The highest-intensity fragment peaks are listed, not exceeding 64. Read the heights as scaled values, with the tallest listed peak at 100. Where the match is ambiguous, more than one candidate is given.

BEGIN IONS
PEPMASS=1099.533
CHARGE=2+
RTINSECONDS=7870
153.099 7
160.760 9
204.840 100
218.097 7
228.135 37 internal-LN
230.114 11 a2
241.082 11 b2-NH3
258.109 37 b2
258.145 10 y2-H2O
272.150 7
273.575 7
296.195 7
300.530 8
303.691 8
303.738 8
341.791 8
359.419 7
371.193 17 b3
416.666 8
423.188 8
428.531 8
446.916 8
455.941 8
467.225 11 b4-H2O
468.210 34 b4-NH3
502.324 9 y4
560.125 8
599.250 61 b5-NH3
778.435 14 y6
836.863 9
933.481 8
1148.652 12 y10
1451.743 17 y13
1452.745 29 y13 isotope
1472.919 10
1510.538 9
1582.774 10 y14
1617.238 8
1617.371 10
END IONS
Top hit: QELNMMGDMAVTVFEILEK
Posterior probability: 90%
Not ruled out: -
Mods: none | Calculated monoisotopic mass: 2197.0469 Da | Bonds covered: 7 of 18 | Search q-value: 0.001 | Stretches of unproven order: Q1-E2, N4-M5, G7-M9, A10-V13, F14-E15, I16-K19

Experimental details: Cleavage enzyme: trypsin. Spectrometer: Q Exactive.